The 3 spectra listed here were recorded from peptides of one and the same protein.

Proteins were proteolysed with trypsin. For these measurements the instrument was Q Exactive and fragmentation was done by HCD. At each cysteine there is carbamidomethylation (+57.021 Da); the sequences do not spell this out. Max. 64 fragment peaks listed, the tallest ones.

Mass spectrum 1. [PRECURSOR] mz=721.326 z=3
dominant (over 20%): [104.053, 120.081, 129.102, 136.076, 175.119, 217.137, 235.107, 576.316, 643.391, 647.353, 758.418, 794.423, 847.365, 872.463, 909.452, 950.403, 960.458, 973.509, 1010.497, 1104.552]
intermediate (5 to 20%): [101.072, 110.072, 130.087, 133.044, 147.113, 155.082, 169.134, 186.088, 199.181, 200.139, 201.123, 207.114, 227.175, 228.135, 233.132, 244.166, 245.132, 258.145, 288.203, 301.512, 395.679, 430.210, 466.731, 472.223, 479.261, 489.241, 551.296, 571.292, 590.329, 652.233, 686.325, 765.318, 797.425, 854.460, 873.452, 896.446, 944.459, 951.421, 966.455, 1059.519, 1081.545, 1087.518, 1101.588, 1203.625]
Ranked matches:
1) YAACN(deam)AIGQMATDFAPGFQK, 95%
Annotated peaks:
576.32  y5
120.08  imm(F)
104.05  imm(M)
136.08  imm(Y)
950.40  b9
1010.50  y9
909.45  y8
647.35  y6
129.10  y1-H2O
235.11  b2
794.42  y7
186.09  internal GQ
765.32  b7
147.11  y1
430.21  internal IGQM
652.23  b6
1081.55  y10
101.07  imm(Q)
133.04  imm(C(cam))
207.11  a2
130.09  y1-NH3
155.08  internal PG
258.15  y2-NH3
479.26  y4

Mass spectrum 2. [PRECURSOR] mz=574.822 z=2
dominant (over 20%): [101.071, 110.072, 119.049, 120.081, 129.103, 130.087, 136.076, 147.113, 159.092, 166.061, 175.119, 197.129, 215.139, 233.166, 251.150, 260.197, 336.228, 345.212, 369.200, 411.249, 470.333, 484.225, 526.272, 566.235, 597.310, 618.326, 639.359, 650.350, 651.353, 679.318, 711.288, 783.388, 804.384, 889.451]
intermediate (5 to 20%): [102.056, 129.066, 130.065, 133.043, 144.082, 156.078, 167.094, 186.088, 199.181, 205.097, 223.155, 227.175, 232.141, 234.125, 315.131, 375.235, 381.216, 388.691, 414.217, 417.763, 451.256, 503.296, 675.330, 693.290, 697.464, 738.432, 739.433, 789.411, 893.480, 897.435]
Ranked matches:
1) ANEHNIPLLK, 99%
Annotated peaks:
110.07  imm(H)
147.11  y1
679.32  b6
129.10  y1-H2O
470.33  y4
260.20  y2
130.09  y1-NH3
889.45  b8
566.24  b5
102.06  imm(E)
417.76  y7(2+)
697.46  y6
186.09  b2
315.13  b3
388.69  b7(2+)

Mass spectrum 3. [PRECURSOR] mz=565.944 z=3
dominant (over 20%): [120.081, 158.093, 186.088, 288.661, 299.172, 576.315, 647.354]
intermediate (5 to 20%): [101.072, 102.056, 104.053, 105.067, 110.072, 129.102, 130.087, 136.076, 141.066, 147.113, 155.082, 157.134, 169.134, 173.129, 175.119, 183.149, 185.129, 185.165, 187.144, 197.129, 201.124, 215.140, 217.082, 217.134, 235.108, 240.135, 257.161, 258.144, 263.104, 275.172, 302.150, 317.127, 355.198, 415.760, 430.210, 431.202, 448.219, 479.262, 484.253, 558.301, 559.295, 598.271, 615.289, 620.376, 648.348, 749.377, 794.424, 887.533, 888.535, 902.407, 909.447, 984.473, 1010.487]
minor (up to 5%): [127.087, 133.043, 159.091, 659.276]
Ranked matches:
1) NAIGQMATDFAPGFQK, 99%
Annotated peaks:
576.32  y5
120.08  imm(F)
186.09  b2
158.09  a2
288.66  y5(2+)
299.17  b3
647.35  y6
129.10  y1-H2O
147.11  y1
104.05  imm(M)
157.13  internal AI-CO
155.08  internal PG
430.21  internal IGQM
794.42  y7
130.09  y1-NH3
1010.49  y9
615.29  b6
909.45  y8
479.26  y4
484.25  b5
258.14  y2-NH3
275.17  y2
235.11  internal DF-CO
217.08  internal TD
185.13  internal AI
302.15  internal PGF
101.07  imm(Q)
240.14  y4(2+)
902.41  b9
263.10  internal DF
257.16  y2-H2O
317.13  internal GQM
598.27  b6-NH3
127.09  internal PG-CO

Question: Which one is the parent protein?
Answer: Importin-5 (IPO5, A0A8V0XP15, Gallus gallus).

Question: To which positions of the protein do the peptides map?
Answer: ANEHNIPLLK (265-274), YAACNAIGQMATDFAPGFQK (479-498), NAIGQMATDFAPGFQK (483-498).

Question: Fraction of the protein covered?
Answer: Sequence coverage is 3% (30 of 1159 residues).